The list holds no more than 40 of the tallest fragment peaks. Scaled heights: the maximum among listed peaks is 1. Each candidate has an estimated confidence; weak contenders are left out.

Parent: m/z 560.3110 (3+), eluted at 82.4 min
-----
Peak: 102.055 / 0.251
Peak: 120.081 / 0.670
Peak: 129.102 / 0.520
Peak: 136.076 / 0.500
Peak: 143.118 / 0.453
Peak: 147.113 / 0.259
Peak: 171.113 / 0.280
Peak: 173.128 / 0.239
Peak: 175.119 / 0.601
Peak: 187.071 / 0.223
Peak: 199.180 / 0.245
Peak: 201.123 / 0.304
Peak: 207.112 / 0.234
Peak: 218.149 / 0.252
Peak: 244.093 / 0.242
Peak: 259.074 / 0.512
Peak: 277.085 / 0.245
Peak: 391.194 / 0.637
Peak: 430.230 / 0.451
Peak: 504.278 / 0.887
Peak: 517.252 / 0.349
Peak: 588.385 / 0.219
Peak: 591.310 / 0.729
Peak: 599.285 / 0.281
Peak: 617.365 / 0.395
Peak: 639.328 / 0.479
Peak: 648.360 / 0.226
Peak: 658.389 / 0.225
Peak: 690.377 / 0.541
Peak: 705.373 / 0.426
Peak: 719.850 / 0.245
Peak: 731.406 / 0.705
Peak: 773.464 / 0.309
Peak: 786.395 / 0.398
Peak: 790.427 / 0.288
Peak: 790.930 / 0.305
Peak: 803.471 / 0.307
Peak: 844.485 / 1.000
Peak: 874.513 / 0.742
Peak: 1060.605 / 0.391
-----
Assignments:
y1 +R	175.119
y5	588.385
y7 +NA	773.464
y8 +T	874.513
y10 +SV	1060.605
y13++ +DSF	705.373
y15++ +GI	790.427
a2	129.102
F immonium	120.081
y15++ iso1	790.930
Proposed sequence: VGIDSFSVTNATALKR
Assignment confidence: fairly confident
Modifications: none; Molecular formula: C73H123N21O24; Calculated monoisotopic mass: 1677.9050 Da; Cleavages seen: 7 of 15; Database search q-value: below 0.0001; Precursor neutral mass: 1677.911 Da; Residues the ladder does not order: G2-I3, D4-F6, S7-V8, N10-A11, T12-K15

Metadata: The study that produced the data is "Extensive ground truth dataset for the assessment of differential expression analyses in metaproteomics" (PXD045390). Cleaved with trypsin. MS2 spectra: HCD, acquired on Orbitrap Exploris 480.